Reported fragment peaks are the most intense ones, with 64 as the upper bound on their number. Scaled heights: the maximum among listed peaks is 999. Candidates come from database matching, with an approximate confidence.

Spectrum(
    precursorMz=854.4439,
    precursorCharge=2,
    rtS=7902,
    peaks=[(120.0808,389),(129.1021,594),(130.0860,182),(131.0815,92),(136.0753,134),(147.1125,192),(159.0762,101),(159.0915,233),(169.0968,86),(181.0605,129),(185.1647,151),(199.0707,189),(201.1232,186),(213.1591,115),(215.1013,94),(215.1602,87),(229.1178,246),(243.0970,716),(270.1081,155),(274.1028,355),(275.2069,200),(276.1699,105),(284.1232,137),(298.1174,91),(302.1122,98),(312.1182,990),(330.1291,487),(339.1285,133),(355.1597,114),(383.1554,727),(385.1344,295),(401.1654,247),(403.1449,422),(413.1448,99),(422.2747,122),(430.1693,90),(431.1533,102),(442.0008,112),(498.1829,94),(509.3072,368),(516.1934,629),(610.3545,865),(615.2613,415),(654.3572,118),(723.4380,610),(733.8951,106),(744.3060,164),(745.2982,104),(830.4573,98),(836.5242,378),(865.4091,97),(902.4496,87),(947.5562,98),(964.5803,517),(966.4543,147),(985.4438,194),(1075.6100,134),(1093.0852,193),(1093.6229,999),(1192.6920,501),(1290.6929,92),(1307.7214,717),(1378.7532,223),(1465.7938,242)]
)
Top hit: (ac)-AESADVEQLLTSFKK (0.99)
Precursor mass error: +0.3 ppm | Bond coverage: 13 of 14 | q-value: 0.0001 | Protein match: Tubulin polymerization-promoting protein family member 3 (TPPP3, A0A671UNR2) | Position in protein: 2-16 | Measured neutral mass: 1706.873 Da
Ion assignments:
  120.0808 Imm-F
  129.1021 y1-H2O
  130.0860 y1-NH3
  131.0815 int(SA-CO)
  147.1125 y1
  159.0762 int(SA)
  201.1232 int(VE-CO)
  215.1013 a2
  229.1178 int(VE)
  243.0970 b2
  274.1028 int(SAD)
  275.2069 y2
  276.1699 int(FK)
  312.1182 b3-H2O
  330.1291 b3
  383.1554 b4-H2O
  401.1654 b4
  403.1449 int(ESAD)
  422.2747 y3
  498.1829 b5-H2O
  509.3072 y4
  516.1934 b5
  610.3545 y5
  615.2613 b6
  654.3572 y11(2+)
  723.4380 y6
  744.3060 b7
  836.5242 y7
  947.5562 y8-NH3
  964.5803 y8
  985.4438 b9
  1075.6100 y9-H2O
  1093.6229 y9
  1192.6920 y10
  1290.6929 y11-NH3
  1307.7214 y11
  1378.7532 y12
  1465.7938 y13

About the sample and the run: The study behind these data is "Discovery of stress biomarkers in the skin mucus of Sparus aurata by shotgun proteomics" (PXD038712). The sample material stems from Sparus aurata. Experimental condition: material: skin mucus; treatment: hypoxia. Digestion of the proteins employed trypsin. Analysis was carried out on Q Exactive.